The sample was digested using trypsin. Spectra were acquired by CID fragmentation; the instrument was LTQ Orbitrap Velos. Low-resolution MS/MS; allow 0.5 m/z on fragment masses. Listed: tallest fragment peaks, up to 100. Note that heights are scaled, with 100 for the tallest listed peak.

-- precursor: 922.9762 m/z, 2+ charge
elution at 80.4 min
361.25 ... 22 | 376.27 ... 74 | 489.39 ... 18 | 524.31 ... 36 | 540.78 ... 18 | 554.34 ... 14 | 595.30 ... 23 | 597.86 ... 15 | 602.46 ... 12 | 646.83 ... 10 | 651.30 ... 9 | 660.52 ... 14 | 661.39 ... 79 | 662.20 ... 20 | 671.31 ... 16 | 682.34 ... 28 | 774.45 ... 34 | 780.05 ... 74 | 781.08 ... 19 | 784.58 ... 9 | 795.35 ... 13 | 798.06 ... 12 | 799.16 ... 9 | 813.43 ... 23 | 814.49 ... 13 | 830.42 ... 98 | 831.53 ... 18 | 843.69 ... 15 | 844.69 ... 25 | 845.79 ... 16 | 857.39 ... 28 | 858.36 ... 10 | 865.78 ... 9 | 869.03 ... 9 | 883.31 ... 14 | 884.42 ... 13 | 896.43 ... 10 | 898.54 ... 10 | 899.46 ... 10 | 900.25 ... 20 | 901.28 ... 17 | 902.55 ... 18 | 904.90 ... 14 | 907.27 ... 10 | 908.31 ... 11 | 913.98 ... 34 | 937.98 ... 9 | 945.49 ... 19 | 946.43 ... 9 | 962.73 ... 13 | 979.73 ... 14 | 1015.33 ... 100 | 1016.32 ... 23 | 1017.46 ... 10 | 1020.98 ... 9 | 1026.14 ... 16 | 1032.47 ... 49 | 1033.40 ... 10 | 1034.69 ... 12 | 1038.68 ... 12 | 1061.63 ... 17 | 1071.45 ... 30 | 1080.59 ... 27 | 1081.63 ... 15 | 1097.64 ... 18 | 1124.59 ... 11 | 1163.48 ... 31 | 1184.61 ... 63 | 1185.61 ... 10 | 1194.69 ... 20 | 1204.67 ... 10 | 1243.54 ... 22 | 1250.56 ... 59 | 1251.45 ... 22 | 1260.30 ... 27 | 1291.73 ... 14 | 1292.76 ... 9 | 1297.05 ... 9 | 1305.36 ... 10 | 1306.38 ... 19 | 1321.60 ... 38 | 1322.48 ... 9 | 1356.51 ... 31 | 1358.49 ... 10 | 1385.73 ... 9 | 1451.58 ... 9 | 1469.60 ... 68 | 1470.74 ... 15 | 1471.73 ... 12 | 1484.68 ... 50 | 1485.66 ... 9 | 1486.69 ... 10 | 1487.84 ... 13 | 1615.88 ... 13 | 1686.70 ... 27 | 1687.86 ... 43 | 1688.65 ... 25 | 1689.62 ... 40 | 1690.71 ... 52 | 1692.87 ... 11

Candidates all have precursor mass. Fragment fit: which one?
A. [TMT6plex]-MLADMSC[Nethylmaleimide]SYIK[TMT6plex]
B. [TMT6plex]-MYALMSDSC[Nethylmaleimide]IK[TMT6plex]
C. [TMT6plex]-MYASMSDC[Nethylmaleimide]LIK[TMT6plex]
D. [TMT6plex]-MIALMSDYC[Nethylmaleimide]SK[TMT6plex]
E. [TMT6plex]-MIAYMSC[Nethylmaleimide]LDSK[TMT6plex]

The answer is [TMT6plex]-MYASMSDC[Nethylmaleimide]LIK[TMT6plex], option C.

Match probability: 0.99
Peaks accounted for: b1 (361.25), y1 (376.27), y2 (489.39), b2 (524.31), b3 (595.30), y3 (602.46), y9^2+ (661.39), b4 (682.34), b5-H2O (795.35), y4-NH3 or b5 (813.43), y4 (830.42), y4 M+1 (831.53), precursor-H2O^2+ (913.98), y5 (945.49), y5 M+1 (946.43), b7 (1015.33), b7 M+1 (1016.32), y6 (1032.47), y6 M+1 (1033.40), y7 (1163.48), b8 (1243.54), y8 (1250.56), y8 M+1 (1251.45), y9 (1321.60), y9 M+1 (1322.48), b9 (1356.51), b10-H2O (1451.58), b10 (1469.60), b10 M+1 (1470.74), y10 (1484.68), y10 M+1 (1485.66)